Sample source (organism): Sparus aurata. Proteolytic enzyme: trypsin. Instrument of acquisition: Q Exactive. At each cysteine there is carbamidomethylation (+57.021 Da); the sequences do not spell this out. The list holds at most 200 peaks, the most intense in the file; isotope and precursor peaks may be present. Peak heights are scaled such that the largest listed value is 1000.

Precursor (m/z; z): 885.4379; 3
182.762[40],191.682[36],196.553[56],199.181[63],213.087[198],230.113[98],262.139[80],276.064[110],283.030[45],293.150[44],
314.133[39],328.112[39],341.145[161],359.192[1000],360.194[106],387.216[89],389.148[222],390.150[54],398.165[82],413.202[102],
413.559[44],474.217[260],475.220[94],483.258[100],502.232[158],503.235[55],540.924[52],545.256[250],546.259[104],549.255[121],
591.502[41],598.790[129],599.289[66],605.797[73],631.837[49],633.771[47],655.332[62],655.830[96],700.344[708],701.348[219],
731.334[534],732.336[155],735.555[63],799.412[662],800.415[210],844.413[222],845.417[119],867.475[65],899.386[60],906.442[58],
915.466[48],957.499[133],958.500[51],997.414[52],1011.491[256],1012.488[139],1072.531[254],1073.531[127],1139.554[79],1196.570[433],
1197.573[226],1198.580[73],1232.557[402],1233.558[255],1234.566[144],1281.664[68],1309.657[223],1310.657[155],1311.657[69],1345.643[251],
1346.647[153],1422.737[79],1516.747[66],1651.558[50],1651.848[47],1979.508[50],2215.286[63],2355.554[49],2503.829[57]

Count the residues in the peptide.
23 residues long.

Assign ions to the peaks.
y3 = 359.192; b6 = 700.344; b7 = 799.412; y6 = 731.334; b11 = 1196.570; y10 = 1232.557; y4 = 474.217; b9 = 1011.491; y10 M+1 = 1233.558; y9 = 1072.531; y11 = 1345.643; y5 = 545.256; b11 M+1 = 1197.573; b12 = 1309.657; internal LCD = 389.148; y7 = 844.413; b6 M+1 = 701.348; b7 M+1 = 800.415; internal PD = 213.087; internal PDQ = 341.145; internal LLCD = 502.232; b12 M+1 = 1310.657; y6 M+1 = 732.336; y11 M+1 = 1346.647; y10 M+2 = 1234.566; b9 M+1 = 1012.488; y8 = 957.499; b11 2+ = 598.790; y9 M+1 = 1073.531; y7 M+1 = 845.417; internal CD = 276.064; y3 M+1 = 360.194; y5 M+1 = 546.259; internal PTDV = 413.202; b12 2+ M+1 = 655.830; y4 M+1 = 475.220; b3 = 387.216; internal PDQG = 398.165; y2 = 262.139; b13 = 1422.737; b10 = 1139.554; b11 M+2 = 1198.580; b12 M+2 = 1311.657; a12 = 1281.664; b11 2+ M+1 = 599.289; b12 2+ = 655.332; internal LLCD M+1 = 503.235; internal LCD M+1 = 390.150; y8 M+1 = 958.500; internal DPD = 328.112; internal PTD = 314.133

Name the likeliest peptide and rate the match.
VMRPTDVPDQGLLCDLLWADPDK (prob. 99%)

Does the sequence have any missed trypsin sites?
It has none.

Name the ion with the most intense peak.
m/z 359.192 is identified as y3, representing the last 3 residues (PDK), charge 1+.

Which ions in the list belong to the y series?
y2, y3, y4, y5, y6, y7, y8, y9, y10 and y11.

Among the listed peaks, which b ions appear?
b3, b6, b7, b9, b10, b11, b12 and b13.